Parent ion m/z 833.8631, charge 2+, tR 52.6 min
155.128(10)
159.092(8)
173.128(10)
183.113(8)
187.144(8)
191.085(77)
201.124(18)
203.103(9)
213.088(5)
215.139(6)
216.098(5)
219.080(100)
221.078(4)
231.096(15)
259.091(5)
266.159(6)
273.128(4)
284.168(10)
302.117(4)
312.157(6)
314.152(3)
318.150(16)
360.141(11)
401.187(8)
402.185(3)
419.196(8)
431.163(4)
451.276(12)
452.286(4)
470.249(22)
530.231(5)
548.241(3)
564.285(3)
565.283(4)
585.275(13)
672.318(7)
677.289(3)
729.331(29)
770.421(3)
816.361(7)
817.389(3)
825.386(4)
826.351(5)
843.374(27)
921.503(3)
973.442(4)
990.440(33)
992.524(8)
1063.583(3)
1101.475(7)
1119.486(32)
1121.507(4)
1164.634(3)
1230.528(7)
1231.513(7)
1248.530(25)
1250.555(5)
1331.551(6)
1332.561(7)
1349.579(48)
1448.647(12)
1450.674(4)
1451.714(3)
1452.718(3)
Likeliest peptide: SMVTEEFNGSDWEK(+8)
Confidence in the match: 99%
Modified residues: a heavy SILAC label on K14; Elemental formula: C65[13C]6H103N15[15N]2O27S; Calculated monoisotopic mass: 1665.7072 Da; Explained intensity: 80%; Protein match: Centromere protein V (CENPV, Q7Z7K6); Location: 248-261; Precursor neutral mass: 1665.712 Da; Order not shown by the fragments: S1-M2, G9-S10
Peak annotations: {"b2+": 219.080, "a2+": 191.085, "y11+": 1349.579, "y8+": 990.440, "y9+": 1119.486, "y6+": 729.331, "y7+": 843.374, "y10+": 1248.530, "y3+": 470.249, "internal-VT": 201.124, "b3+": 318.150, "internal-TE": 231.096, "y4+": 585.275, "y12+": 1448.647, "internal-TEE": 360.141, "y1+": 155.128, "internal-VT-CO": 173.128, "y2+": 284.168, "internal-TE-CO": 203.103, "b4-H2O+": 401.187, "imm(W)": 159.092, "b4+": 419.196, "internal-VT-H2O": 183.113, "y10-H2O+": 1230.528, "y9-H2O+": 1101.475, "y10-NH3+": 1231.513, "y11-NH3+": 1332.561, "y2-H2O+": 266.159, "b5-H2O+": 530.231, "y7-NH3+": 826.351, "internal-TE-H2O": 213.088, "b6+": 677.289, "b5+": 548.241}

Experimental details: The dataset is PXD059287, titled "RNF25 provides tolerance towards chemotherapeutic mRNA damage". In terms of species, the sample is from Homo sapiens. Recorded for this sample: strain: HAP1; material: cells; dose: 5 µM; time: 4 hours; extract: diGly (ubiquitin remnant) peptide enrichment. The proteins were cleaved with trypsin. For these measurements the instrument was Q Exactive Plus and fragmentation was done by HCD.